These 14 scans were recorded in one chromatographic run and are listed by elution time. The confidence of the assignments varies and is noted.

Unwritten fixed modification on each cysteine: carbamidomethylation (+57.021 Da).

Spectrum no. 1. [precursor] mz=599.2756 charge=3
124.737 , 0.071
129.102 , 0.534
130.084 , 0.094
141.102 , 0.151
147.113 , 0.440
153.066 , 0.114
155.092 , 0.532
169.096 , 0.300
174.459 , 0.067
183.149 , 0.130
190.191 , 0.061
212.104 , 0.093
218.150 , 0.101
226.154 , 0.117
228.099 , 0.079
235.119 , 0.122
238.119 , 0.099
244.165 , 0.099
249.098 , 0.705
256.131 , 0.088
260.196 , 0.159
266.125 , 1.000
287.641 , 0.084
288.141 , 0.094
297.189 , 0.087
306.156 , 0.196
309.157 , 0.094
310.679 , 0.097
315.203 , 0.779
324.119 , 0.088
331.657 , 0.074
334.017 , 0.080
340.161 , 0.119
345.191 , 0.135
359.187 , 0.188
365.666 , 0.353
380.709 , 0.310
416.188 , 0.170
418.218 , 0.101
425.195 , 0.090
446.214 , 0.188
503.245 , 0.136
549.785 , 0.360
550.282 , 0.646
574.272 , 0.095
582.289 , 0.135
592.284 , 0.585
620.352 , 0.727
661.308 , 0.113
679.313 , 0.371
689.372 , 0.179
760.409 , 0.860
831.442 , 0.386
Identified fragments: 147.11 = y1 +K; 218.15 = y2 +A; 315.20 = y3 +P; 620.35 = y6 +PAH; 310.68 = y6++; 266.13 = b2 +HQ; 592.28 = b6; 679.31 = b7 +S; 340.16 = b7++; 129.10 = y1-H2O; 130.08 = y1-NH3; 689.37 = y7-H3PO4; 345.19 = y7-H3PO4++; 760.41 = y8-H3PO4; 380.71 = y8-H3PO4++; 831.44 = y9-H3PO4; 249.10 = b2-NH3; 574.27 = b6-H2O; 287.64 = b6-H2O++; 661.31 = b7-H2O; 425.20 = b9-H2O++; 141.10 = internal-PA-CO; 169.10 = internal-PA; 235.12 = internal-HP; 238.12 = internal-PAS-H2O; 256.13 = internal-PAS; 306.16 = internal-PAH
Best match: HQPASASSTAAS[+79.9663]PAHPAK
Certainty: 0.99

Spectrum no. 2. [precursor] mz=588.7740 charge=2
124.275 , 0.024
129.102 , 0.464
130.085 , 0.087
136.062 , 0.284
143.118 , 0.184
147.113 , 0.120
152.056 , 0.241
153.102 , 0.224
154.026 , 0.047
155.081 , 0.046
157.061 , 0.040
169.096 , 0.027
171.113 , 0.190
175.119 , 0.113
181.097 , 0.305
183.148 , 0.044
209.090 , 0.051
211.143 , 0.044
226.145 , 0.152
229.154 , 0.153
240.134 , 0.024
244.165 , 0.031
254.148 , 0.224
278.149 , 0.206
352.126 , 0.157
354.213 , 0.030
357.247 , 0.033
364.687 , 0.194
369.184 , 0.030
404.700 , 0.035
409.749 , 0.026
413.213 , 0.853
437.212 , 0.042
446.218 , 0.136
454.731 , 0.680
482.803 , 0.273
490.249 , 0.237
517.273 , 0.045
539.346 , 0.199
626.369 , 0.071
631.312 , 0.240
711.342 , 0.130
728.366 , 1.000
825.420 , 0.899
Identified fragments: 147.11 = y1 +K; 517.27 = y4 +QNQ; 631.31 = y5 +N; 728.37 = y6 +P; 364.69 = y6++; 825.42 = y7 +P; 413.21 = y7++; 171.11 = b2 +VA; 352.13 = b3 +T[+79.9663]; 129.10 = y1-H2O; 130.09 = y1-NH3; 711.34 = y6-NH3; 404.70 = y7-NH3++; 454.73 = y8-H3PO4++; 490.25 = y9-H3PO4++; 153.10 = b2-H2O; 254.15 = b3-H3PO4; 143.12 = a2; 437.21 = internal-PPNQ
Best match: VAT[+79.9663]PPNQNQK
Certainty: 0.99

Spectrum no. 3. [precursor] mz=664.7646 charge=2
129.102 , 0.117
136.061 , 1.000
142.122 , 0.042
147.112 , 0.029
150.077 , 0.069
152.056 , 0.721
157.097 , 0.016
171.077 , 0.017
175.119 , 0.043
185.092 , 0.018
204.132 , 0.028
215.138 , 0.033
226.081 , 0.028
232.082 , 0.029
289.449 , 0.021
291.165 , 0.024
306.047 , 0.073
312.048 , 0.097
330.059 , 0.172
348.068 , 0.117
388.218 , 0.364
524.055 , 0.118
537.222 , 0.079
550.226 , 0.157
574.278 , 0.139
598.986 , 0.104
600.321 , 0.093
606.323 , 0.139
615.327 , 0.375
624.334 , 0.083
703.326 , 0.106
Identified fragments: 147.11 = y1 +K; 204.13 = y2 +G; 291.17 = y3 +S; 388.22 = y4 +P; 574.28 = y6 +GE; 703.33 = y7 +E; 215.14 = b2 +LT; 129.10 = y1-H2O
Best match: LTS[+79.9663]DEEGEPSGK
Certainty: 0.90
Alternative assignments: LT[+79.9663]SDEEGEPSGK (prob. 0.05)
Same sequence; the site is what is uncertain.

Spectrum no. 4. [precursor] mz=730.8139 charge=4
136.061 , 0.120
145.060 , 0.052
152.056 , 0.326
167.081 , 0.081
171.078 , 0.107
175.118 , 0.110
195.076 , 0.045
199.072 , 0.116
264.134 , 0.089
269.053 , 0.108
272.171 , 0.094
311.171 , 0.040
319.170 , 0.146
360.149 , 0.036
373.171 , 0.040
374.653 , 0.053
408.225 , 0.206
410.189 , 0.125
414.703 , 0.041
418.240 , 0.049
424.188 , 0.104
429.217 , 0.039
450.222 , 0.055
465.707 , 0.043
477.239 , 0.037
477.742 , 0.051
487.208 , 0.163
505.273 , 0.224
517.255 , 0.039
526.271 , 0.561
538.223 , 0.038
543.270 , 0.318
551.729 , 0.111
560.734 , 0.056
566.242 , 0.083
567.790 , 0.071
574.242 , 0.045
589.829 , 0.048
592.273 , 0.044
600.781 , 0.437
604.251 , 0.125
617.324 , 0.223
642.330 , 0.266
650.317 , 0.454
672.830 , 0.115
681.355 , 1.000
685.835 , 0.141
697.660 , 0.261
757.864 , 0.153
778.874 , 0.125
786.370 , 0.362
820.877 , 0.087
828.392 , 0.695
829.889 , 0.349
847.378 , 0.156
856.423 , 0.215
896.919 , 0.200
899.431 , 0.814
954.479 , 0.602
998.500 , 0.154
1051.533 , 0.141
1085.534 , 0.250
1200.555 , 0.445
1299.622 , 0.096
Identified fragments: 175.12 = y1 +R; 319.17 = y3 +SG; 418.24 = y4 +V; 505.27 = y5 +S; 642.33 = y6 +H; 828.39 = y8 +GE; 414.70 = y8++; 899.43 = y9 +A; 450.22 = y9++; 998.50 = y10 +V; 1085.53 = y11 +S; 543.27 = y11++; 1200.56 = y12 +D; 600.78 = y12++; 1299.62 = y13 +V; 650.32 = y13++; 685.84 = y14++ +A; 757.86 = y16++ +GS; 786.37 = y17++ +G; 829.89 = y18++ +S; 269.05 = b2 +TS[+79.9663]; 592.27 = y12-NH3++; 820.88 = y18-H2O++; 171.08 = b2-H3PO4; 145.06 = internal-GS; 373.17 = internal-VGSE
Best match: TS[+79.9663]PADHGGSVGSESGGSAVDSVAGEHSVSGR
Certainty: 0.85
Alternative assignments: T[+79.9663]SPADHGGSVGSESGGSAVDSVAGEHSVSGR (prob. 0.05); TSPADHGGS[+79.9663]VGSESGGSAVDSVAGEHSVSGR (prob. 0.05)
Same sequence; the site is what is uncertain.

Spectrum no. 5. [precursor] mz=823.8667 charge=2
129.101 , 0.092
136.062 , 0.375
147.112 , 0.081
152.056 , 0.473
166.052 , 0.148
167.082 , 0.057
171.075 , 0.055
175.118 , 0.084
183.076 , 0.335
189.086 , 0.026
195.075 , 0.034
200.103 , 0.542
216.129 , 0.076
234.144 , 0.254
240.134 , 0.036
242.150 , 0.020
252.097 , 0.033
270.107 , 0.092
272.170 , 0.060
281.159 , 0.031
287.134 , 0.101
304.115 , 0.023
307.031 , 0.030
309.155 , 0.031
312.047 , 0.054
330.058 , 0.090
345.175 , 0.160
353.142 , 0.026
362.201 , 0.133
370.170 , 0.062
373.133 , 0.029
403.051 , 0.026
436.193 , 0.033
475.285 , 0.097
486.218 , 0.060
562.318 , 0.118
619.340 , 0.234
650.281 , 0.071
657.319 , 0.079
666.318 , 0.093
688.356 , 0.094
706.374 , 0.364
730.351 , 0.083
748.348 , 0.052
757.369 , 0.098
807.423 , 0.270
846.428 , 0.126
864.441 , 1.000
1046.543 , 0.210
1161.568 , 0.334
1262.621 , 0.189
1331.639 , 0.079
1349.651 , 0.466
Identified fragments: 147.11 = y1 +K; 234.14 = y2 +S; 362.20 = y3 +Q; 475.29 = y4 +L; 562.32 = y5 +S; 619.34 = y6 +G; 706.37 = y7 +S; 807.42 = y8 +T; 864.44 = y9 +G; 200.10 = b2 +AQ; 287.13 = b3 +S; 129.10 = y1-H2O; 345.18 = y3-NH3; 688.36 = y7-H2O; 846.43 = y9-H2O; 1046.54 = y11-H3PO4; 1161.57 = y12-H3PO4; 1262.62 = y13-H3PO4; 1349.65 = y14-H3PO4; 183.08 = b2-NH3; 270.11 = b3-NH3; 370.17 = b4-H2O; 171.08 = internal-ST-H2O; 189.09 = internal-ST; 242.15 = internal-LQ; 304.12 = internal-STD
Best match: AQSTDS[+79.9663]LGTSGSLQSK
Certainty: 0.99

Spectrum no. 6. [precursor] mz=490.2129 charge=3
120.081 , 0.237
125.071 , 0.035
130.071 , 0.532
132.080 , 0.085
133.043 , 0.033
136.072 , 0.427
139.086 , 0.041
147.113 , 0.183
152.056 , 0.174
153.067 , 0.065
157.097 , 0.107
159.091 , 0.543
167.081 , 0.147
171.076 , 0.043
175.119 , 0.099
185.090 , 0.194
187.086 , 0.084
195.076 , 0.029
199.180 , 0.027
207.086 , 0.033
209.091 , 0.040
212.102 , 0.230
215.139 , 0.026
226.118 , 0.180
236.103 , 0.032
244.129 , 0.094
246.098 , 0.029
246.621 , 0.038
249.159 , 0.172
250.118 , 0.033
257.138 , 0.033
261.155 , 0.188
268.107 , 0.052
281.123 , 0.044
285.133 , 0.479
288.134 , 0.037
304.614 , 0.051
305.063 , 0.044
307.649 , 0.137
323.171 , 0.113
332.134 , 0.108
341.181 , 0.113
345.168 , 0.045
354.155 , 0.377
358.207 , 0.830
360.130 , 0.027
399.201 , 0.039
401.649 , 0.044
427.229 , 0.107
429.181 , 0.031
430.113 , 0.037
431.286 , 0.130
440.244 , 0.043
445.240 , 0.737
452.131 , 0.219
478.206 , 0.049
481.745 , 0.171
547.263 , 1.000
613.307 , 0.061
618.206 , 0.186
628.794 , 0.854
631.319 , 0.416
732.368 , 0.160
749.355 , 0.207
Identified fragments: 147.11 = y1 +K; 261.16 = y2 +N; 358.21 = y3 +P; 445.24 = y4 +S; 631.32 = y5 +W; 732.37 = y6 +T; 285.13 = b2 +FH; 452.13 = b3 +S[+79.9663]; 244.13 = y2-NH3; 341.18 = y3-NH3; 427.23 = y4-H2O; 613.31 = y5-H2O; 307.65 = y5-NH3++; 354.16 = b3-H3PO4; 618.21 = b5-H2O; 360.13 = b6-H2O++; 257.14 = a2; 157.10 = internal-PS-CO; 167.08 = internal-PS-H2O; 185.09 = internal-PS; 212.10 = internal-PN; 288.13 = internal-TW; 305.06 = internal-HS[+79.9663]; 120.08 = immonium F; 159.09 = immonium W
Best match: FHS[+79.9663]PSTTWSPNK
Certainty: 0.98

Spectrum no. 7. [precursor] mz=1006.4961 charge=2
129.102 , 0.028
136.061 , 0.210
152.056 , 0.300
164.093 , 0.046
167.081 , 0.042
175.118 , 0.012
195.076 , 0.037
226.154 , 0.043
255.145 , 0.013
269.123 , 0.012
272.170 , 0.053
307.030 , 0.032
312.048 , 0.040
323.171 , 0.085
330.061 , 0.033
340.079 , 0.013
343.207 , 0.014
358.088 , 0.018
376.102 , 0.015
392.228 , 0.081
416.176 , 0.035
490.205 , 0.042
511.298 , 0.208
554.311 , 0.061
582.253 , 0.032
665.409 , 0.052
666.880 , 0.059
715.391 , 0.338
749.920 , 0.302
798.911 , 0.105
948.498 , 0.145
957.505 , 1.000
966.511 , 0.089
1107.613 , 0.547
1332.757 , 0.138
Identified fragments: 175.12 = y1 +R; 272.17 = y2 +P; 343.21 = y3 +A; 511.30 = y5 +PA; 1107.61 = y11; 554.31 = y11++; 1332.76 = y13 +PK; 666.88 = y13++; 798.91 = y15++ +PS[+79.9663]; 416.18 = b4; 255.15 = y2-NH3; 749.92 = y15-H3PO4++; 269.12 = b3-H2O; 582.25 = b6-H3PO4; 957.51 = precursor-H3PO4++; 226.15 = internal-PK; 490.21 = internal-PS[+79.9663]PK
Best match: ASQEPS[+79.9663]PKPGTEVIPAAPR
Certainty: 0.90

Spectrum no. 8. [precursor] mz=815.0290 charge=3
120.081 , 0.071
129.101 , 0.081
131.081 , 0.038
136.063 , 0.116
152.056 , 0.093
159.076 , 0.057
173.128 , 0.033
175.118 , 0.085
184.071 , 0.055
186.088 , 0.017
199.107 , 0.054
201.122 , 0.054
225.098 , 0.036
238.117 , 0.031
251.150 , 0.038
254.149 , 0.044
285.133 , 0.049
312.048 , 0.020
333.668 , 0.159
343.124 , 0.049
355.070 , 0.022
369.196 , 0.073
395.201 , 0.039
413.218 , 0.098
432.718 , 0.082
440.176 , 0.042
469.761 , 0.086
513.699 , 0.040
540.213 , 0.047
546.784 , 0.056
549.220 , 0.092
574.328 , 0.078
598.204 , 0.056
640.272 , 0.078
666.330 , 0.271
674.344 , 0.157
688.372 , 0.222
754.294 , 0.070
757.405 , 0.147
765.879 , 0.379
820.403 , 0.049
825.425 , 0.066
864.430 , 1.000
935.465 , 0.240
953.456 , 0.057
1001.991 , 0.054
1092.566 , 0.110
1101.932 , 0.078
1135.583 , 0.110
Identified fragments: 175.12 = y1 +R; 369.20 = y3 +HG; 666.33 = y6 +PAE; 333.67 = y6++; 864.43 = y8 +PT; 432.72 = y8++; 935.47 = y9 +A; 1135.58 = y11 +SL; 953.46 = y19++; 1001.99 = y20++ +P; 159.08 = b2 +SA; 343.12 = b4-H3PO4; 440.18 = b5-H3PO4; 131.08 = a2; 173.13 = internal-LS-CO; 186.09 = internal-GQ; 199.11 = internal-PT; 201.12 = internal-LS
Best match: SADS[+79.9663]PPGCSGQALSLAPTPAEHGR
Certainty: 0.85
Alternative assignments: anything else (prob. 0.15)

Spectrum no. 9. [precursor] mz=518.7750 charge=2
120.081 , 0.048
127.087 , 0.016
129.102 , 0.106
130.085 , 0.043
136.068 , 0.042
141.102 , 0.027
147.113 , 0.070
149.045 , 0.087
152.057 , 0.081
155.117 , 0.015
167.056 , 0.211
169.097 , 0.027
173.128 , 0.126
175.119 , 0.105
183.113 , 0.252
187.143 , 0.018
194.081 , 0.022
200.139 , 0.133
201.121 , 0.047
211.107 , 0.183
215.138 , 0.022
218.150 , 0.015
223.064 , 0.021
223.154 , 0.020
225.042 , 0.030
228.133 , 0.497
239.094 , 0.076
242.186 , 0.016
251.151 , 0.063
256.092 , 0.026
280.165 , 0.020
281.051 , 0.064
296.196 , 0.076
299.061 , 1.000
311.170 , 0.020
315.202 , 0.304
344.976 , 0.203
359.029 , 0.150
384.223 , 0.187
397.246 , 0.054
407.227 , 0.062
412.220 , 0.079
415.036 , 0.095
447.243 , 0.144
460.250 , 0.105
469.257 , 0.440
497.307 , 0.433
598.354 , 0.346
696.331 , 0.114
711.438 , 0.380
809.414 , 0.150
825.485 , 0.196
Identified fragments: 147.11 = y1 +K; 218.15 = y2 +A; 315.20 = y3 +P; 696.33 = y6 +TLS[+79.9663]; 809.41 = y7 +L; 228.13 = b2 +LN; 129.10 = y1-H2O; 130.09 = y1-NH3; 201.12 = y2-NH3; 384.22 = y4-H3PO4; 497.31 = y5-H3PO4; 598.35 = y6-H3PO4; 711.44 = y7-H3PO4; 825.49 = y8-H3PO4; 211.11 = b2-NH3; 200.14 = a2; 141.10 = internal-PA-CO; 169.10 = internal-PA; 187.14 = internal-LT-CO; 215.14 = internal-LT
Best match: LNLTLS[+79.9663]PAK
Certainty: 0.99

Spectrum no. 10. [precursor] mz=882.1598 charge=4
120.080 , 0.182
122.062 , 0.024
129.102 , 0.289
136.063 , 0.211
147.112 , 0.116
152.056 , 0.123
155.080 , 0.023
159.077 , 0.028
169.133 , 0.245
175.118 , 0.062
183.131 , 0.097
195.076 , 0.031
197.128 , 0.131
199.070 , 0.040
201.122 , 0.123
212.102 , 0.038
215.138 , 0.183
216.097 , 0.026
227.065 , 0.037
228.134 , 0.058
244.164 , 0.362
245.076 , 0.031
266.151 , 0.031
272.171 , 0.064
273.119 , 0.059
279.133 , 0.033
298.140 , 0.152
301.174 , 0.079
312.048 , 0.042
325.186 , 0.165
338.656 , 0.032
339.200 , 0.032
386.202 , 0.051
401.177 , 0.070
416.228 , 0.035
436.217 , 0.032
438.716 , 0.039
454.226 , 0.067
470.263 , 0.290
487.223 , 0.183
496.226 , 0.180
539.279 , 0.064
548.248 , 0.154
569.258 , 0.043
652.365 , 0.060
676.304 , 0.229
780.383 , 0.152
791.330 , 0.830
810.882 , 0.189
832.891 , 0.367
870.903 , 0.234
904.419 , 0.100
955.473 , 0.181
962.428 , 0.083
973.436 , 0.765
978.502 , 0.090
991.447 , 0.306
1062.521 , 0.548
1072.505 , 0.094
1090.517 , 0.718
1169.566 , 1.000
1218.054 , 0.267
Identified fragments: 147.11 = y1 +K; 244.16 = y2 +P; 470.26 = y4 +PE; 401.18 = b3 +RED; 548.25 = b4 +F; 676.30 = b5 +Q; 338.66 = b5++; 791.33 = b6 +D; 904.42 = b7 +I; 991.45 = b8 +S; 496.23 = b8++; 1090.52 = b9 +V; 129.10 = y1-H2O; 539.28 = y5-H3PO4; 652.37 = y6-H3PO4; 955.47 = y9-H3PO4; 973.44 = b8-H2O; 487.22 = b8-H2O++; 1072.51 = b9-H2O; 1169.57 = b10-H2O; 1062.52 = a9; 169.13 = internal-VP-CO; 197.13 = internal-VP; 201.12 = internal-IS; 227.07 = internal-ED-H2O; 228.13 = internal-VQ; 245.08 = internal-ED; 325.19 = internal-PVQ; 454.23 = internal-PVQE; 569.26 = internal-PVQED; 120.08 = immonium F
Best match: REDFQDISVPVQEDELSKVEESSEIS[+79.9663]PEPK
Certainty: 0.90

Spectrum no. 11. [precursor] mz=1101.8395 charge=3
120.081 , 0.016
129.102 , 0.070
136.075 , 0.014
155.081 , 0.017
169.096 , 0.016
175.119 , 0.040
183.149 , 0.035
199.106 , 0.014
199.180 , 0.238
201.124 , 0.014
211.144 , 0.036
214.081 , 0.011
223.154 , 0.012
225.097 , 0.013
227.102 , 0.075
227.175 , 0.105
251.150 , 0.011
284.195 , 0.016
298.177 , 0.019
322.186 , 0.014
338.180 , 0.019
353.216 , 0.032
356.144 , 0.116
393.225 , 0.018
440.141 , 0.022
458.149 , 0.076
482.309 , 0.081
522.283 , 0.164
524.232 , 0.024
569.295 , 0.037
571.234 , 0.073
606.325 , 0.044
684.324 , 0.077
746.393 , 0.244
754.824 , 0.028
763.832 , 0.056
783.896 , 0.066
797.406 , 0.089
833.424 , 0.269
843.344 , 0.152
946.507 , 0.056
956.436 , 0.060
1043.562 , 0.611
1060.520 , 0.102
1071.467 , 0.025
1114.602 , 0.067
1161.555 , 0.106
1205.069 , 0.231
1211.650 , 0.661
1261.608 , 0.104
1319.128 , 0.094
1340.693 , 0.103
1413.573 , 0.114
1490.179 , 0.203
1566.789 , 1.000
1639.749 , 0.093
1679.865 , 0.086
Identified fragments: 175.12 = y1 +R; 322.19 = y2 +F; 393.23 = y3 +A; 746.39 = y6 +PQQ; 833.42 = y7 +S; 946.51 = y8 +L; 1043.56 = y9 +P; 522.28 = y9++; 1114.60 = y10 +A; 1211.65 = y11 +P; 606.33 = y11++; 1340.69 = y12 +E; 1566.79 = y14 +PE; 783.90 = y14++; 1679.87 = y15 +L; 1060.52 = y19++; 1161.56 = y21++ +SD; 1205.07 = y22++ +S; 1261.61 = y23++ +L; 1319.13 = y24++ +D; 227.18 = b2 +LL; 284.20 = b3 +G; 1490.18 = y28-H3PO4++; 353.22 = b4-H3PO4; 569.30 = b6-H3PO4; 684.32 = b7-H3PO4; 797.41 = b8-H3PO4; 763.83 = b15-H3PO4++; 1639.75 = b16-H3PO4; 199.18 = a2; 169.10 = internal-PA; 183.15 = internal-LP-CO; 199.11 = internal-PE-CO; 201.12 = internal-LS; 211.14 = internal-LP; 223.15 = internal-HL-CO; 225.10 = internal-SH; 227.10 = internal-PE; 251.15 = internal-HL; 298.18 = internal-PLS; 338.18 = internal-SHL; 356.14 = internal-PEE; 524.23 = internal-PEEPA; 120.08 = immonium F
Best match: LLGS[+79.9663]SEDLSSDSESHLPEEPAPLSPQQAFR
Certainty: 0.55
Alternative assignments: LLGSS[+79.9663]EDLSSDSESHLPEEPAPLSPQQAFR (prob. 0.40)
Same sequence; the site is what is uncertain.

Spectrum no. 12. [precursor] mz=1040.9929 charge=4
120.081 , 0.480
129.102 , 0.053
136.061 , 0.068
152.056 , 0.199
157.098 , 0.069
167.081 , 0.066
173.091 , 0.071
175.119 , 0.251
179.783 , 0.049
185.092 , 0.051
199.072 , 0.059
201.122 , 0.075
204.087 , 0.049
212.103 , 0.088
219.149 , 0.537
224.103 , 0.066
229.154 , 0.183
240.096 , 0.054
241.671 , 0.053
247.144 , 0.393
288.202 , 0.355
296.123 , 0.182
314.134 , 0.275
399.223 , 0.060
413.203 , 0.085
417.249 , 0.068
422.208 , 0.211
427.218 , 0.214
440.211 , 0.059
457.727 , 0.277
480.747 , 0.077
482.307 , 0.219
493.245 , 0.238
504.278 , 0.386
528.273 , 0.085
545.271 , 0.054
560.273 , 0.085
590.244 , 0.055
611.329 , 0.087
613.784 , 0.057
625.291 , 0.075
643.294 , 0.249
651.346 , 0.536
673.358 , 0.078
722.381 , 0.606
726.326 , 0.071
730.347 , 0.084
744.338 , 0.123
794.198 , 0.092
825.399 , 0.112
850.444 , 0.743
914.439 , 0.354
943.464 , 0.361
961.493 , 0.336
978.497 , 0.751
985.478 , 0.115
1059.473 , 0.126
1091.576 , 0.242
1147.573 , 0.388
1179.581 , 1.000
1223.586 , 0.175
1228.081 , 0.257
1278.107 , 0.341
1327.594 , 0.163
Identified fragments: 175.12 = y1 +R; 288.20 = y2 +L; 417.25 = y3 +E; 504.28 = y4 +S; 651.35 = y5 +F; 722.38 = y6 +A; 850.44 = y7 +Q; 978.50 = y8 +Q; 1091.58 = y9 +L; 643.29 = y17+++; 247.14 = b2 +VF; 560.27 = b5 +PSE; 673.36 = b6 +I; 480.75 = y8-H2O++; 1179.58 = y22-H3PO4++; 1327.59 = y24-NH3++; 219.15 = a2; 157.10 = internal-PS-CO; 167.08 = internal-PS-H2O; 173.09 = internal-TA; 185.09 = internal-PS; 201.12 = internal-TV; 296.12 = internal-PSE-H2O; 314.13 = internal-PSE; 427.22 = internal-PSEI; 120.08 = immonium F
Best match: VFPSEITDTVAASTAQSPGM[+15.9949]NLSHSASSLS[+79.9663]LQQAFSELR
Certainty: 0.20
Alternative assignments: VFPSEITDTVAASTAQSPGM[+15.9949]NLSHSASS[+79.9663]LSLQQAFSELR (prob. 0.15); VFPSEITDTVAASTAQSPGM[+15.9949]NLSHS[+79.9663]ASSLSLQQAFSELR (prob. 0.15); VFPSEITDTVAASTAQSPGM[+15.9949]NLSHSAS[+79.9663]SLSLQQAFSELR (prob. 0.15); anything else (prob. 0.35)
Same sequence; the site is what is uncertain.

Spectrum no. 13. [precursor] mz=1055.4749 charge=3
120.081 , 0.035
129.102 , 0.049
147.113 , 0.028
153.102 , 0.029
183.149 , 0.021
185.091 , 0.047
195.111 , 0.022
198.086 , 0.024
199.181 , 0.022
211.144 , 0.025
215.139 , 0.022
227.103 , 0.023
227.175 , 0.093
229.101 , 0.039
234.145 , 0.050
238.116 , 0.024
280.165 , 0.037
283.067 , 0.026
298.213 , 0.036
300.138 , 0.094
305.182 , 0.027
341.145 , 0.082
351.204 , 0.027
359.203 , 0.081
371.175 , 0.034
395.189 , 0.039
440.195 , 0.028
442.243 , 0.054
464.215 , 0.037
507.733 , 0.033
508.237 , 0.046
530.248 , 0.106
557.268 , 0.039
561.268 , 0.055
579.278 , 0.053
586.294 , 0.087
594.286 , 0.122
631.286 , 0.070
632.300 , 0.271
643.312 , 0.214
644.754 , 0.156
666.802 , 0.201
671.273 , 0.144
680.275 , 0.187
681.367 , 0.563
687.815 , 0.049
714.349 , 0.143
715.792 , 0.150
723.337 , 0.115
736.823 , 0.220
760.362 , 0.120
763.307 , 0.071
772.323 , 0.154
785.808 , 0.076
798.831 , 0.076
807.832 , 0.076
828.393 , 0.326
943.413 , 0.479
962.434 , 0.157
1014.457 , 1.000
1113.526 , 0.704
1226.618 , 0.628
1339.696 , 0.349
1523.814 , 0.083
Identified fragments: 147.11 = y1 +K; 234.15 = y2 +S; 305.18 = y3 +A; 442.24 = y4 +H; 586.29 = y6 +GS; 643.31 = y7 +G; 714.35 = y8 +A; 828.39 = y9 +N; 943.41 = y10 +D; 1014.46 = y11 +A; 507.73 = y11++; 1113.53 = y12 +V; 557.27 = y12++; 1226.62 = y13 +L; 1339.70 = y14 +I; 1523.81 = y16 +AL; 283.07 = b2 +TT[+79.9663]; 129.10 = y1-H2O; 185.09 = b2-H3PO4; 508.24 = b5-H3PO4; 579.28 = b6-H3PO4; 195.11 = internal-PP; 199.18 = internal-LI-CO; 227.10 = internal-PE; 227.18 = internal-LI; 229.10 = internal-PM; 298.21 = internal-ALI; 300.14 = internal-PMA; 371.18 = internal-PMAA; 395.19 = internal-PPEA; 594.29 = internal-PPEAAQ
Best match: TT[+79.9663]PPEAAQNGQS[+79.9663]PMAALILVADNAGGSHASK
Certainty: 0.85
Alternative assignments: T[+79.9663]TPPEAAQNGQS[+79.9663]PMAALILVADNAGGSHASK (prob. 0.15)
Same sequence; the site is what is uncertain.

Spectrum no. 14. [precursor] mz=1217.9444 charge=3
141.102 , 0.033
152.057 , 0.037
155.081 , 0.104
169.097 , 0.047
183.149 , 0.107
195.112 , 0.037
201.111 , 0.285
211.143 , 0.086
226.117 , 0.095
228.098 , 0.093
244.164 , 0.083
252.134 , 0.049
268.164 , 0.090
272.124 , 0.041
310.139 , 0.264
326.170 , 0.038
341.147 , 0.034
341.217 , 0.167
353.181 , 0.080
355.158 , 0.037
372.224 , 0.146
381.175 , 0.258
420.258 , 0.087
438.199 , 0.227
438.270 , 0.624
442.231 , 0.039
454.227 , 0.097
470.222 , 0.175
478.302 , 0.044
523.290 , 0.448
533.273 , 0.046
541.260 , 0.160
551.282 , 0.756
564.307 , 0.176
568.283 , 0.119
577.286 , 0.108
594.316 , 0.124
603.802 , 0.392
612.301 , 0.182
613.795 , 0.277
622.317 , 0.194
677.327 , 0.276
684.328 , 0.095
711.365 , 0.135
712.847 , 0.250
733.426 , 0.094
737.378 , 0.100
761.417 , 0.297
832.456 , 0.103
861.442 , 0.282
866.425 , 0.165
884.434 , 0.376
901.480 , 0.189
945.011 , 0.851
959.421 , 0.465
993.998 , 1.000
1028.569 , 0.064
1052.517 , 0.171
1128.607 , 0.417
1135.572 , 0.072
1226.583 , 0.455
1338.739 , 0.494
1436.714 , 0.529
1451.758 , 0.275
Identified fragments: 244.16 = y2 +PK; 341.22 = y3 +P; 438.27 = y4 +P; 959.42 = y9; 1226.58 = y12 +PGL; 613.80 = y12++; 1436.71 = y14 +PL; 994.00 = y20++; 884.43 = b9; 1052.52 = b11 +PA; 420.26 = y4-H2O; 564.31 = y6-H3PO4; 861.44 = y9-H3PO4; 1128.61 = y12-H3PO4; 1338.74 = y14-H3PO4; 945.01 = y20-H3PO4++; 737.38 = b8-H2O; 866.43 = b9-H2O; 1135.57 = b12-H2O; 141.10 = internal-PA-CO; 155.08 = internal-GP; 169.10 = internal-PA; 183.15 = internal-LP-CO; 195.11 = internal-PP; 211.14 = internal-LP; 268.16 = internal-LGP; 272.12 = internal-AEA; 310.14 = internal-PPD; 341.15 = internal-PDAG; 355.16 = internal-PAEG; 381.18 = internal-APPD; 438.20 = internal-PPDAG; 454.23 = internal-PDAGL; 470.22 = internal-PATAE; 478.30 = internal-PLPGL; 541.26 = internal-PATAEA; 551.28 = internal-PPDAGL
Best match: TVLGPDTAEPATAEAAVAPPDAGLPLPGLPAEGS[+79.9663]PPPK
Certainty: 0.90

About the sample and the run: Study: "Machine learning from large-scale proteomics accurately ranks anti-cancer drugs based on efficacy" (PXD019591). Biological source: Homo sapiens. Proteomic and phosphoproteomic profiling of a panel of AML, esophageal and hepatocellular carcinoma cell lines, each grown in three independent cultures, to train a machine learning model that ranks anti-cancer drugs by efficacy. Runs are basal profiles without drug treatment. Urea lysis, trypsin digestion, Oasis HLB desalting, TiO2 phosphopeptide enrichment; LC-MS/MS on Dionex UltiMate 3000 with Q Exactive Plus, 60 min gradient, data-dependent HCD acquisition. Conditions of this sample: material: cancer cell line. Protein digestion was performed with trypsin. The mass spectrometer was Q Exactive Plus.